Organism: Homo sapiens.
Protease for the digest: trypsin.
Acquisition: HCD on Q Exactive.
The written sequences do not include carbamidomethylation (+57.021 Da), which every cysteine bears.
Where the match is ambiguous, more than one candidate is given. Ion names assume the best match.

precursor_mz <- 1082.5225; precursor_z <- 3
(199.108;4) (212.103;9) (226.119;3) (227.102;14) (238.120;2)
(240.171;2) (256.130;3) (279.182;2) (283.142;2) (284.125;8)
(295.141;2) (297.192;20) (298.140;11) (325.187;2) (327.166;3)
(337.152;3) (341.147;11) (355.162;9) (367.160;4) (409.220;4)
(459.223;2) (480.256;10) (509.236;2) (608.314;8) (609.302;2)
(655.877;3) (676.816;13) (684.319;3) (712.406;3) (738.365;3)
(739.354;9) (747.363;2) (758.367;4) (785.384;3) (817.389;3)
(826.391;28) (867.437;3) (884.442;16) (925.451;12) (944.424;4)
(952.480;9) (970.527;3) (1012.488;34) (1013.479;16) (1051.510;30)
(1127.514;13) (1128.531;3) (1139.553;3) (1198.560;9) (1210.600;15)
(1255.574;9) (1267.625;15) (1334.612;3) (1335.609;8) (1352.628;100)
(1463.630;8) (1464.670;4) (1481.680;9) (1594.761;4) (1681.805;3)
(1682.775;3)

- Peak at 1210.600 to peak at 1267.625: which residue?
  The residue matching the gap of 57.025 is glycine (G), residue mass 57.021.

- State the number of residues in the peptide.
  Peptide length = 34 residues.

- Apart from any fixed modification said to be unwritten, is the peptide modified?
  Modifications to report: none.

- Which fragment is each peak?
  409.220	y(3)
480.256	y(4)
608.314	y(5)
739.354	y(6)
826.391	y(7)
925.451	y(8)
1012.488	y(9)
1127.514	y(10)
1198.560	y(11)
1255.574	y(12)
1352.628	y(13)
676.816	y(13)++
1481.680	y(14)
1594.761	y(15)
1681.805	y(16)
212.103	b(3)
325.187	b(4)
712.406	b(8)
884.442	b(10)
1139.553	b(13)
1210.600	b(14)
1267.625	b(15)
747.363	b(17)++
1334.612	y(13)-H2O
1335.609	y(13)-NH3
867.437	b(10)-NH3
738.365	b(17)-H2O++
817.389	b(19)-H2O++
1051.510	b(24)-NH3++
297.192	a(4)
199.108	internal PT
226.119	internal AGP
227.102	internal PE
238.120	internal PTG-H2O
256.130	internal PTG
283.142	internal GAGP
284.125	internal GPE
298.140	internal PEA
327.166	internal PTGA
341.147	internal PGAD
355.162	internal AGPE

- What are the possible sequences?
  1. GPGITGTKGDPTGAGPEASLEPGADSVSMQAFSR: 0.99

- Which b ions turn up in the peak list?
  b3, b4, b8, b10, b13, b14, b15 and b17.

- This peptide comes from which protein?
  RNA-binding protein 10 (RBM10, P98175), residues 465 to 498.

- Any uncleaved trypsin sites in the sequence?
  1, C-terminal to K8.